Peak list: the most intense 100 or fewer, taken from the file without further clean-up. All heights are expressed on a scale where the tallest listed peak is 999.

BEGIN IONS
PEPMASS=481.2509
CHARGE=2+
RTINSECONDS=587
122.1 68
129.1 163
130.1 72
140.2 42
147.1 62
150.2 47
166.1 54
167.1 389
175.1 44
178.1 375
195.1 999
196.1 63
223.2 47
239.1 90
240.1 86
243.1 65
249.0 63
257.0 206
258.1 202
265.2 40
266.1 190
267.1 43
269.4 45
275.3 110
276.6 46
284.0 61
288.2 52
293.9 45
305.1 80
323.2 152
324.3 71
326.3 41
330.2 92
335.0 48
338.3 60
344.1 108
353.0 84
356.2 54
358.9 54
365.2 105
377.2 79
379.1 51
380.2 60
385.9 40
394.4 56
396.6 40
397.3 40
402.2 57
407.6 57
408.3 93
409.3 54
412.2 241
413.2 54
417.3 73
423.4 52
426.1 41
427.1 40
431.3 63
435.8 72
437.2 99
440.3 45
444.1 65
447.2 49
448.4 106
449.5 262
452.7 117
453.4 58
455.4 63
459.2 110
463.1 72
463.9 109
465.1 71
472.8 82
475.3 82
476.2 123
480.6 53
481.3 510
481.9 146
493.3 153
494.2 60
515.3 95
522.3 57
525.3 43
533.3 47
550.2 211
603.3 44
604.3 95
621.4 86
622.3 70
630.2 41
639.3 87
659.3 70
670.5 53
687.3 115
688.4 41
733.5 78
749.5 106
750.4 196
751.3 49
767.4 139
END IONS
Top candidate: GHQNLHQK
Estimated probability: 99%
Modified residues: none
Formula: C40H64N16O12
Precursor mass error: -1.8 ppm
Matched intensity: 30%
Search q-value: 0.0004
Protein: Kinesin-like protein KIF15 (KIF15, Q9NS87)
Protein positions: 1345-1352
Cleavage: one end was not made by the enzyme
Residues the ladder does not order: G1-H2
Identified fragments: 147.1 -> y1, 275.3 -> y2, 412.2 -> y3, 525.3 -> y4, 639.3 -> y5, 767.4 -> y6, 195.1 -> b2, 323.2 -> b3, 437.2 -> b4, 550.2 -> b5, 687.3 -> b6, 129.1 -> y1-H2O, 305.1 -> b3-H2O, 533.3 -> b5-NH3, 167.1 -> a2, 413.2 -> y3 13C, 688.4 -> b6 13C

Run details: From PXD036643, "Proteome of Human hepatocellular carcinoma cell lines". This one is from Homo sapiens. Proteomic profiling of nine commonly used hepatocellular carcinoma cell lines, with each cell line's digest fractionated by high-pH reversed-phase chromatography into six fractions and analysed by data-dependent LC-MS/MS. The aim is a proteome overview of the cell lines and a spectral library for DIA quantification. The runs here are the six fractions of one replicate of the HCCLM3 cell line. Sample details: run type: fraction series; strain: HCCLM3; material: cultured cells; health: hepatocellular carcinoma; medium: DMEM with 10% fetal bovine serum; extract: whole-cell lysate tryptic peptides, high-pH reversed-phase fractionated; fraction: 4. Cleavage enzyme: trypsin. Setup: Q Exactive HF, HCD. MS2 resolution: low (0.5 m/z tolerance).